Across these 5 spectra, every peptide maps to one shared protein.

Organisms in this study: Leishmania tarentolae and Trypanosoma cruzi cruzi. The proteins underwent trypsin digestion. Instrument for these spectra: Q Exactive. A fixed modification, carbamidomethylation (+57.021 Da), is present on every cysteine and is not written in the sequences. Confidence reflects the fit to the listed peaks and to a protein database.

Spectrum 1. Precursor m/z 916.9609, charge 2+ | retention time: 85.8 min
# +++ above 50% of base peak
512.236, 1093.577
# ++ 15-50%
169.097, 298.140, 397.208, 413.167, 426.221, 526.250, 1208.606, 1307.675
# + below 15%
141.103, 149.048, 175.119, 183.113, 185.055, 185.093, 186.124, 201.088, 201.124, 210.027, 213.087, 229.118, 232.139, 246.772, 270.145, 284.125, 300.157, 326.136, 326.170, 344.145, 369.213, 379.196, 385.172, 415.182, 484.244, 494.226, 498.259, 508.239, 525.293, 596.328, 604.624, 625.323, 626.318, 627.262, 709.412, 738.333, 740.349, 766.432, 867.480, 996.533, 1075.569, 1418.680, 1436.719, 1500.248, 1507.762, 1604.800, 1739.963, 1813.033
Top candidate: IDPAEVDPETGIAVGHGR
Reliability: 0.99
Could also be: none found
Annotation:
1093.577  y11
512.236  int PAEVD
298.140  int PAE
1208.606  y12
397.208  b4
169.097  int PA
1307.675  y13
526.250  b5
426.221  y4
413.167  int DPAE
625.323  b6
596.328  y6
141.103  int PA-CO
369.213  a4
284.125  int DPA
867.480  y9
766.432  y8
1436.719  y14
232.139  y2
525.293  y5
229.118  b2
740.349  b7
201.124  a2
1507.762  y15
326.170  b3
1604.800  y16
344.145  int EVD
996.533  y10
415.182  int AEVD
709.412  y7
385.172  int PETG
175.119  y1
300.157  int AEV
498.259  a5
201.088  int AE
508.239  b5-H2O
326.136  int EVD-H2O
1075.569  y11-H2O
379.196  b4-H2O
213.087  int DP
185.093  int DP-CO

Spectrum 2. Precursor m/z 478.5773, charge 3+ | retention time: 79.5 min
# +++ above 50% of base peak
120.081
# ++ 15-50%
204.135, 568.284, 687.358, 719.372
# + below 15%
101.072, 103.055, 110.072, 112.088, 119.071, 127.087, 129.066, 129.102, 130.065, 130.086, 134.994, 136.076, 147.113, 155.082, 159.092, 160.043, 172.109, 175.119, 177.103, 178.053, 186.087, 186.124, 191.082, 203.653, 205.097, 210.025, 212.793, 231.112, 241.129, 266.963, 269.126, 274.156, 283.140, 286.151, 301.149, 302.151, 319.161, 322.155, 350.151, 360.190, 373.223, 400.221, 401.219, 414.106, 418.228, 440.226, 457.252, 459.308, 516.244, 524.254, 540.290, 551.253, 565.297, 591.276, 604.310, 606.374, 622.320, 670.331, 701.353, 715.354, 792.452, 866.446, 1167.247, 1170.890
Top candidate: REPGQFPGFVDGK
Reliability: 0.99
Could also be: none found
Annotation:
120.081  imm. F
568.284  b5
719.372  y7
204.135  y2
687.358  a6
622.320  y6
540.290  a5
302.151  int FPG
440.226  b4
319.161  y3
516.244  int PGFVD
715.354  b6
155.082  int PG
129.102  y1-H2O
286.151  b2
101.072  imm. Q
418.228  y4
565.297  y5
360.190  y7 2+
401.219  int PGFV
147.113  y1
283.140  int PGQ
186.124  y2-H2O
205.097  int GF
551.253  b5-NH3
269.126  b2-NH3
130.086  y1-NH3
127.087  int PG-CO
604.310  y6-H2O
866.446  y8
400.221  y4-H2O
112.088  imm. R-NH3
301.149  y3-H2O
177.103  int GF-CO
186.087  int GQ

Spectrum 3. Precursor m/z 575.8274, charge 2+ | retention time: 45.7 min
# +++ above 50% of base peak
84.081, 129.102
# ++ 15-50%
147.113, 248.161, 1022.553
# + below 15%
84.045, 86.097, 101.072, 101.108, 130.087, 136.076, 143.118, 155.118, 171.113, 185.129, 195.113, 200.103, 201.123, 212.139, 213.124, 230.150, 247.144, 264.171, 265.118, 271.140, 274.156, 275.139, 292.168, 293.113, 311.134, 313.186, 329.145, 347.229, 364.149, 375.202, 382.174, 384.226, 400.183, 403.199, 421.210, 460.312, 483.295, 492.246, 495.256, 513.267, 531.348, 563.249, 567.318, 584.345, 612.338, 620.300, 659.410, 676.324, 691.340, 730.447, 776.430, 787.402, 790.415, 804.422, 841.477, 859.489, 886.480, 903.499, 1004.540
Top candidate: KYEAQALVTK
Reliability: 0.99
Could also be: none found
Annotation:
84.081  imm. K-NH3
129.102  y1-H2O
248.161  y2
147.113  y1
1022.553  y9
859.489  y8
130.087  y1-NH3
86.097  imm. L/I
730.447  y7
101.108  a1
347.229  y3
804.422  b7
691.340  b6
230.150  y2-H2O
136.076  imm. Y
460.312  y4
275.139  b2-NH3
903.499  b8
292.168  b2
531.348  y5
400.183  int EAQA
274.156  b2-H2O
403.199  b3-H2O
659.410  y6
384.226  int AQAL
1004.540  b9
421.210  b3
264.171  a2
841.477  y8-H2O
293.113  int YE
201.123  int VT
200.103  int AQ
271.140  int AQA
329.145  int EAQ
265.118  int YE-CO
567.318  precursor-NH3 2+
787.402  b7-NH3
776.430  a7
84.045  imm. E-H2O
620.300  b5
364.149  int YEA
185.129  int AL
101.072  imm. Q
311.134  int EAQ-H2O
492.246  b4
313.186  int QAL

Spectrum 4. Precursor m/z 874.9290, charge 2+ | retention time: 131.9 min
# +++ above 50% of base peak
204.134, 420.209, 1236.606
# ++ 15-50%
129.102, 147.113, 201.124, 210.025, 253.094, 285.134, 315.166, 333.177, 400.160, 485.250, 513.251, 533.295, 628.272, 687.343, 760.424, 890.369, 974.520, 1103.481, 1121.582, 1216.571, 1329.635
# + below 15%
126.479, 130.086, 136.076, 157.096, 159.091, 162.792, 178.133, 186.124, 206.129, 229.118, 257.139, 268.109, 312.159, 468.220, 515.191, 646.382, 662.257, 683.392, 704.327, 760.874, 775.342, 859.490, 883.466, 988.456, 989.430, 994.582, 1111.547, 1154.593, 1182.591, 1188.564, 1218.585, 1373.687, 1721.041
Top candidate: LDFHDFDVNIISEGK
Reliability: 0.99
Could also be: none found
Annotation:
420.209  y4
204.134  y2
1236.606  y11
1103.481  b9
533.295  y5
628.272  b5
1121.582  y10
285.134  int FH
1216.571  b10
129.102  y1-H2O
513.251  b4
485.250  a4
253.094  int HD
400.160  int DFH
147.113  y1
333.177  y3
890.369  b7
315.166  y3-H2O
687.343  y12 2+
760.424  y7
974.520  y9
201.124  a2
1329.635  b11
186.124  y2-H2O
989.430  b8
130.086  y1-NH3
1373.687  y12
859.490  y8
229.118  b2
257.139  int FH-CO
775.342  b6
760.874  y13 2+
646.382  y6
515.191  int DFHD
1188.564  a10
1218.585  y11-H2O

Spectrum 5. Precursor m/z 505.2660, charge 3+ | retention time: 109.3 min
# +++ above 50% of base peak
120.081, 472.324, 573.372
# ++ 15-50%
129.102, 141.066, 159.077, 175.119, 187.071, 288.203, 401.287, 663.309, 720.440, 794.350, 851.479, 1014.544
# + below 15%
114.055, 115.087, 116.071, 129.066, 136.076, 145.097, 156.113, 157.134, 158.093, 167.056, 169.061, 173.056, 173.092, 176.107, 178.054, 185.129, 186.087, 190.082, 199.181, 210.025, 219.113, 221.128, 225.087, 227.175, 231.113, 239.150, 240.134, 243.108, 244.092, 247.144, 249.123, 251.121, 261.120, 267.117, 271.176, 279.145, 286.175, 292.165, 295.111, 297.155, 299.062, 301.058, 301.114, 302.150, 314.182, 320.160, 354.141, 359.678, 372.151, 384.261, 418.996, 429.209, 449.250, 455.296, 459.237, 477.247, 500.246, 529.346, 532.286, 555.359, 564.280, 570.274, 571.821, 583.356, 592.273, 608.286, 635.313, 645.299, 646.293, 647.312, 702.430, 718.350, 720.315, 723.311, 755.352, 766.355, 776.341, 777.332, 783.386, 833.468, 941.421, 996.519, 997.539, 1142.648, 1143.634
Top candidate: ADGQKYMFTALIR
Reliability: 0.99
Could also be: none found
Annotation:
120.081  imm. F
573.372  y5
472.324  y4
401.287  y3
175.119  y1
720.440  y6
187.071  b2
159.077  a2
288.203  y2
663.309  b6
1014.544  y8
851.479  y7
794.350  b7
136.076  imm. Y
271.176  y2-NH3
186.087  int GQ
145.097  int TA-CO
645.299  b6-H2O
702.430  y6-H2O
173.092  int TA
372.151  b4
477.247  int GQKY
354.141  b4-H2O
500.246  b5
199.181  int LI-CO
286.175  int TAL
158.093  y1-NH3
169.061  b2-H2O
941.421  b8
157.134  int AL-CO
1142.648  y9
221.128  int FT-CO
833.468  y7-H2O
185.129  int AL
301.114  int DGQ
384.261  y3-NH3
776.341  b7-H2O
267.117  int YM-CO
231.113  int FT-H2O
295.111  int YM
455.296  y4-NH3
635.313  a6
227.175  int LI
302.150  int FTA-H2O
314.182  int GQK
249.123  int FT
555.359  y5-H2O
570.274  int KYMF
429.209  int DGQK
244.092  b3
320.160  int FTA
766.355  a7
571.821  y9 2+
292.165  int KY
173.056  int DG

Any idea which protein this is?
Ribosomal protein S9 (LtaPh_2314400, A0A640KID9, Leishmania tarentolae).

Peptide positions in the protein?
KYEAQALVTK (164-173), IDPAEVDPETGIAVGHGR (292-309), ADGQKYMFTALIR (310-322), LDFHDFDVNIISEGK (361-375), REPGQFPGFVDGK (420-432).

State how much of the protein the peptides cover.
Residue count: 69 covered of 441 total (16%).